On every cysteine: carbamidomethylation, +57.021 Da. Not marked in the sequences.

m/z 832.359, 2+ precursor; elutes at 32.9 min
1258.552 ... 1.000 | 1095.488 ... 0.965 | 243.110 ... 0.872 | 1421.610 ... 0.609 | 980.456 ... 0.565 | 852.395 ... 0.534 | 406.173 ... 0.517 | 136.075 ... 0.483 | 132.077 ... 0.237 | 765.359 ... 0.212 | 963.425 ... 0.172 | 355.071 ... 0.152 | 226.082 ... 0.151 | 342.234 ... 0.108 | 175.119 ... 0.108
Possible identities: {"NQYYDQSGNYQQR": 0.99}
Mods: none | Elemental formula: C70H98N22O26 | Calculated monoisotopic mass: 1662.7023 Da | Intensity explained: 93% | Bonds covered: 7 of 12 | Protein: Glycine-rich protein (A0A3Q7EA25) | Position in protein: 391-403 | Order not fixed by the main ion series: N1-Q2, G8-Q12
Ion assignments: 136.075: imm Y, 175.119: y1, 226.082: b2-NH3, 243.110: b2, 406.173: b3, 765.359: y6, 852.395: y7, 963.425: y8-NH3, 980.456: y8, 1095.488: y9, 1258.552: y10, 1421.610: y11

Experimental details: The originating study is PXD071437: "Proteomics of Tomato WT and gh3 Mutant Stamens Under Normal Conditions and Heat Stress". The sample under study is from Solanum lycopersicum. Sample conditions: strain: Micro-Tom; material: stamens from 10 mm floral buds. enzyme=trypsin. Analysis was carried out on Q Exactive.